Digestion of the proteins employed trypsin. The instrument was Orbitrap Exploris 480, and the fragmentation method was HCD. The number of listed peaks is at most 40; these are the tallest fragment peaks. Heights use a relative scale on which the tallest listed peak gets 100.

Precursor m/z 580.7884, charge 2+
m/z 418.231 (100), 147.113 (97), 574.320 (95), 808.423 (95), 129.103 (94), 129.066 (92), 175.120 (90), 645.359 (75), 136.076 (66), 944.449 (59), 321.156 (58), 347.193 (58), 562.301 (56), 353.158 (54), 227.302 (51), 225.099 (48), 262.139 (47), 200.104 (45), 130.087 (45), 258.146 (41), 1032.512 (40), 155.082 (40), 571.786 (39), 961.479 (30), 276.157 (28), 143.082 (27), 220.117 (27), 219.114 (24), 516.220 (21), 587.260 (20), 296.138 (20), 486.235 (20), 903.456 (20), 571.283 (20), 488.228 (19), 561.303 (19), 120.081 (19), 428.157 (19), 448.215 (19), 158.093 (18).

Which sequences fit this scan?
GAAH[Oxidation]YAGVAAEK
Confidence in the match: highly likely

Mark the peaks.
mz,ion
418.231,y(4)
147.113,y(1)
574.320,y(6)
808.423,y(8)
129.103,y(1)-H2O
129.066,b(2)
645.359,y(7)
136.076,Imm-Y
944.449,y(9)-NH3
347.193,y(3)
353.158,b(4)
225.099,AH[Oxidation] internal
200.104,b(3)
130.087,y(1)-NH3
258.146,y(2)-H2O
1032.512,y(10)
571.786,p-H2O++
961.479,y(9)
276.157,y(2)
143.082,AA internal
516.220,b(5)
587.260,b(6)
296.138,AAH[Oxidation] internal
488.228,a(5)

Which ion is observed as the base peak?
The ion y(4) accounts for m/z 418.231: the last 4 residues (AAEK), charge 1+.

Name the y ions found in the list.
y1, y2, y3, y4, y6, y7, y8, y9 and y10.

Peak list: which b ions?
b2, b3, b4, b5 and b6.

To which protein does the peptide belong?
(thale cress) hypothetical protein (AT9943_LOCUS9247, A0A7G2EGW6), residues 720 to 731; number of other genes with the same peptide: 3.